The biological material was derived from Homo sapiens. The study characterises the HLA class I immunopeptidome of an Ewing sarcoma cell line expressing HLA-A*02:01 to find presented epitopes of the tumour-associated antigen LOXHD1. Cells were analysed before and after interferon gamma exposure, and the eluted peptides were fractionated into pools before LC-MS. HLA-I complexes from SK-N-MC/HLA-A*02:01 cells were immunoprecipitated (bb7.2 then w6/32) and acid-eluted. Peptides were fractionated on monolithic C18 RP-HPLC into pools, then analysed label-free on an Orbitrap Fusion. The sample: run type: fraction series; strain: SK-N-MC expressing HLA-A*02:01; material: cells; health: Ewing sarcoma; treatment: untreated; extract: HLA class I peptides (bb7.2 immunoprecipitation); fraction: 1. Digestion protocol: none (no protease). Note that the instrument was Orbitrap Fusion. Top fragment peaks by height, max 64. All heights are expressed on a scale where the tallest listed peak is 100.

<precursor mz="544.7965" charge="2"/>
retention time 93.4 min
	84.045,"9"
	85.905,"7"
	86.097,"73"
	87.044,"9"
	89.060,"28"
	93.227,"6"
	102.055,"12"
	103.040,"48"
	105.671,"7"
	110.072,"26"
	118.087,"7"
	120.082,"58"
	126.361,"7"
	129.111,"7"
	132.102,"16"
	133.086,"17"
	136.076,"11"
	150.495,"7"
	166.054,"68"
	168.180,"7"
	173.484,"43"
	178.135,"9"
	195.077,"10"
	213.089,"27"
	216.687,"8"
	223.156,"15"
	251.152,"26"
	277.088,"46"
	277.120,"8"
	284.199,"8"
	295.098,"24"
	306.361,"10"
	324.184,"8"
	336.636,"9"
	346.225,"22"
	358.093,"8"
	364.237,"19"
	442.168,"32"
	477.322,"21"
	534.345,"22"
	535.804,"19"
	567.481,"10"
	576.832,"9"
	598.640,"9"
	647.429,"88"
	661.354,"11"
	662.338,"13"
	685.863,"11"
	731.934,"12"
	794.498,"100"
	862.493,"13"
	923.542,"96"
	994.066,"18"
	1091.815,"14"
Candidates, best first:
* HLLIGLFEM[Oxidation] - 0.99
Formula: C51H81N11O13S | Calculated monoisotopic mass: 1087.5736 Da | Mass error: +4.4 ppm | Matched intensity: 63% | Bonds covered: 7 of 8 | Protein: HEAT repeat-containing protein 1 (HEATR1, Q9H583) | Location: 827-835 | Organism: Homo sapiens
Annotation:
84.045 → E-H2O immonium
86.097 → L/I immonium
102.055 → E immonium
110.072 → H immonium
120.082 → F immonium
166.054 → y1
223.156 → a2
251.152 → b2
277.088 → y2-H2O
277.120 → int FE
284.199 → int LIG
295.098 → y2
346.225 → b3-H2O
364.237 → b3
442.168 → y3
477.322 → b4
534.345 → b5
647.429 → b6
794.498 → b7
923.542 → b8